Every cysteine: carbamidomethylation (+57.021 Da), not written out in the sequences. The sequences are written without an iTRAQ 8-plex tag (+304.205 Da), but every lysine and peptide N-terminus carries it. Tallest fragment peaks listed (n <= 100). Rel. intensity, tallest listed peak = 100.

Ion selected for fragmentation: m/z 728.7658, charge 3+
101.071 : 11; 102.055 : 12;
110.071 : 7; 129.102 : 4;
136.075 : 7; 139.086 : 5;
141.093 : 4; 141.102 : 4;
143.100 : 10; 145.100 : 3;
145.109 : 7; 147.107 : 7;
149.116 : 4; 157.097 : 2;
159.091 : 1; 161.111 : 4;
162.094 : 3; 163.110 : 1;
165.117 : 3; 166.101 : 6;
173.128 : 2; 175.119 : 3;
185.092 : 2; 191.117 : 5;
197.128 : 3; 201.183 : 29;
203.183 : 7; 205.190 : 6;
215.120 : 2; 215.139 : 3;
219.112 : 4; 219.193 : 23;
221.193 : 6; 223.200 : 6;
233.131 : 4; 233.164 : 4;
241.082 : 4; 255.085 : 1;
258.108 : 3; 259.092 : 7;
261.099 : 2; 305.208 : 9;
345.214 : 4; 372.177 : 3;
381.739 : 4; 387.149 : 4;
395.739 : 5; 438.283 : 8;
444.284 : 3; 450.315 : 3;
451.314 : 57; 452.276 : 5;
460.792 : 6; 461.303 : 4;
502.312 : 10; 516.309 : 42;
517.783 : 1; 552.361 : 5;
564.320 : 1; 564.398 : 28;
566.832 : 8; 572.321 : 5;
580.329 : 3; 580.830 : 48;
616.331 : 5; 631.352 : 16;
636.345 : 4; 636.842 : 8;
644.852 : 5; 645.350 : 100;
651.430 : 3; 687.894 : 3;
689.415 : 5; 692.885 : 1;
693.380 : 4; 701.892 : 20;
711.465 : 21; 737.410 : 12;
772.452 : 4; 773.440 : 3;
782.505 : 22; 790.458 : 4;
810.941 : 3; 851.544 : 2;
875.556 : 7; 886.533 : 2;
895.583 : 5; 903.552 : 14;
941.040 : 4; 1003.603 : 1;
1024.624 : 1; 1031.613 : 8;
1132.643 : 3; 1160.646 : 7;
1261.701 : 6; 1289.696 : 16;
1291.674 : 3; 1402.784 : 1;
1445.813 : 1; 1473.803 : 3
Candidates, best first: no peptide assigned

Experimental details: Proteolytic enzyme: trypsin. Mass spectrometer used: Q Exactive.